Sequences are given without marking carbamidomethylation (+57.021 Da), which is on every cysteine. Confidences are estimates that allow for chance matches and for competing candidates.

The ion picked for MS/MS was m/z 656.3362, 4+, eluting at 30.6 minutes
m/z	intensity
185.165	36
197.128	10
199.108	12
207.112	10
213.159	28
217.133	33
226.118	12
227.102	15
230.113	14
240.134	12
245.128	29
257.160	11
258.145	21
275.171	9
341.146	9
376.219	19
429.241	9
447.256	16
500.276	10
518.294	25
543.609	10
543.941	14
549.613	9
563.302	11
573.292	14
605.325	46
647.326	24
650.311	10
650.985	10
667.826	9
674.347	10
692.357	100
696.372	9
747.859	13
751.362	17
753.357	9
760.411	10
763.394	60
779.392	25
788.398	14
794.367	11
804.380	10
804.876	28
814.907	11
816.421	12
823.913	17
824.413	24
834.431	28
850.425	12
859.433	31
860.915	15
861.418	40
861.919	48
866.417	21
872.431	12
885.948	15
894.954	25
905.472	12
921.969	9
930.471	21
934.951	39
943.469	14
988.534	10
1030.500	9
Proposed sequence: VLDTAEKDASKSTQTAAAAASSAATQK
Assignment confidence: 99%
Mods: none
Mass error: +0.5 ppm
Share of listed intensity explained: 57%
Source protein: Cytochrome oxidase c assembly-domain-containing protein (CTHT_0044980, G0S990)
Protein positions: 203-229
Order not fixed by the main ion series: V1-L2, D3-A5, E6-D8, K11-T15, Q26-K27
Fragment ions:
- 275.171: y2+
- 376.219: y3+
- 447.256: y4+
- 518.294: y5+
- 605.325: y6+
- 692.357: y7+
- 763.394: y8+
- 834.431: y9+
- 905.472: y10+
- 213.159: b2+
- 500.276: b5+
- 872.431: b8+
- 943.469: b9+
- 1030.500: b10+
- 788.398: b15++
- 823.913: b16++
- 549.613: b16+++
- 859.433: b17++
- 573.292: b17+++
- 894.954: b18++
- 930.471: b19++
- 257.160: y2-H2O+
- 258.145: y2-NH3+
- 674.347: y7-H2O+
- 816.421: y9-H2O+
- 779.392: b15-H2O++
- 814.907: b16-H2O++
- 850.425: b17-H2O++
- 885.948: b18-H2O++
- 185.165: a2+
- 230.113: internal-TQ
- 824.413: b16++ isotope

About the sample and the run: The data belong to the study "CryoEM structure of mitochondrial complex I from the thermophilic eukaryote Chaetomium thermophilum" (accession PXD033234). Source species: Thermochaetoides thermophila. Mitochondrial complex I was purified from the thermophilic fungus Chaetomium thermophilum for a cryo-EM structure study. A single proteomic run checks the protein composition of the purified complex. Sample conditions: material: purified mitochondrial complex I. enzyme=trypsin. For these measurements the instrument was Orbitrap Fusion Lumos and fragmentation was done by HCD.